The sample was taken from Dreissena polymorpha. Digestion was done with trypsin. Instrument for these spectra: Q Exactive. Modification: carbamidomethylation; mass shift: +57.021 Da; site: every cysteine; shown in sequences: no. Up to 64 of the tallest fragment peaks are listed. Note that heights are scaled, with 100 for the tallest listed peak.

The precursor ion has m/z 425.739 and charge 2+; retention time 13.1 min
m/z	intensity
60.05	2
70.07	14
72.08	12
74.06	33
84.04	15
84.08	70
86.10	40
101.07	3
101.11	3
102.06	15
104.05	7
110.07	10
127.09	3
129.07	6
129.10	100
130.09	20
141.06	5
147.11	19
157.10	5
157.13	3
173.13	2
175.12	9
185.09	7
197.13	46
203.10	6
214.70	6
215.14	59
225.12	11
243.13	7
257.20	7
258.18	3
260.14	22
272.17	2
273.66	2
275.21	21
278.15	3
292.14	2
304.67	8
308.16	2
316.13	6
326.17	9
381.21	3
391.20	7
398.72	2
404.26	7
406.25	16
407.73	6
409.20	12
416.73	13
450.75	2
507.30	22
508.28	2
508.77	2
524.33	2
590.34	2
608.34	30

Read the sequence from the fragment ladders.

Precursor: m/z 425.739; charge: 2+; neutral mass: 849.463 Da.

The y ladder begins at 19.018 (water plus a proton) and is read from the C-terminus:
y1 147.11: +128.09 = K
y2 275.21: +128.10 = K
y3 406.25: +131.04 = M
y4 507.30: +101.05 = T
y5 608.34: +101.04 = T
What remains between the final y ion and the whole peptide (MH+)? 242.13 = a gap that fits E + L/I, or K + N (order open)

Sequence with mass gaps: <gap 242.13>TTMKK.

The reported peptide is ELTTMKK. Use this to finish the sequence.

EL weighs 242.127, for the gap of 242.13.
The peptide's calculated mass is 849.463 Da.

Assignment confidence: 98%
Fragment matches:
74.06,imm. T
84.04,imm. E-18
84.08,imm. K-17
86.10,imm. L/I
101.11,imm. K
102.06,a1
104.05,imm. M
129.10,y1-18
130.09,y1-17
147.11,y1
185.09,internal TT-18
203.10,internal TT
215.14,a2
225.12,b2-18
243.13,b2
257.20,y2-18
258.18,y2-17
260.14,internal MK
275.21,y2
304.67,y5^2+
326.17,b3-18
406.25,y3
416.73,parent-18^2+
507.30,y4
590.34,y5-18
608.34,y5